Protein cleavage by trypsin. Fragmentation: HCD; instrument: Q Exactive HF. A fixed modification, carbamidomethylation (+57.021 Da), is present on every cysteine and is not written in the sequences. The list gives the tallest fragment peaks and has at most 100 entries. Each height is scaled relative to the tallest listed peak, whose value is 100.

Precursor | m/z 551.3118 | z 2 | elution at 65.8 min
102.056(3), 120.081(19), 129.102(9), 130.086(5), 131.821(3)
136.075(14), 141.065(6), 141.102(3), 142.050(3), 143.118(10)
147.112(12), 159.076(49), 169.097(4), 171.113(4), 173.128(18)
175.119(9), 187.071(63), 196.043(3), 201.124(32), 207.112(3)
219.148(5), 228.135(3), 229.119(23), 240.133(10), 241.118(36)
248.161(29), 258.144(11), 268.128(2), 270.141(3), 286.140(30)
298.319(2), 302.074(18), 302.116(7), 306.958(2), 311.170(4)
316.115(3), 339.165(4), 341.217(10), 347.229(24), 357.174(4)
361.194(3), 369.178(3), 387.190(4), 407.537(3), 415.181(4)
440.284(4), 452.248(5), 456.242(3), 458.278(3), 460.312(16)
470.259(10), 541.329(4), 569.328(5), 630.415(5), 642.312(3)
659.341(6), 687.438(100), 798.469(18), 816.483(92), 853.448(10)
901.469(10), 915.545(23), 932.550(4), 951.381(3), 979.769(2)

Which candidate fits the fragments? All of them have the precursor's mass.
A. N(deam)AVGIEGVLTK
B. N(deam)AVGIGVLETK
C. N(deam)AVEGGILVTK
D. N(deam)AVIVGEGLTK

C - N(deam)AVEGGILVTK. For the b and y ions, the match counts are 10 for A, 8 for B, 13 for C and 7 for D.

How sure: 0.98
Fragment matches: [(102.056, "Imm-E"), (129.102, "y1-H2O"), (130.086, "y1-NH3"), (143.118, "int. AV-CO"), (147.112, "y1"), (159.076, "a2"), (171.113, "int. AV"), (173.128, "int. VT-CO"), (187.071, "b2"), (201.124, "int. VT"), (228.135, "int. GGI"), (229.119, "int. VE"), (248.161, "y2"), (258.144, "a3"), (268.128, "b3-H2O"), (286.140, "b3"), (341.217, "int. GGIL"), (347.229, "y3"), (357.174, "int. AVEG"), (415.181, "b4"), (458.278, "y9++"), (460.312, "y4"), (630.415, "y6"), (642.312, "b7"), (687.438, "y7"), (798.469, "y8-H2O"), (816.483, "y8"), (915.545, "y9")]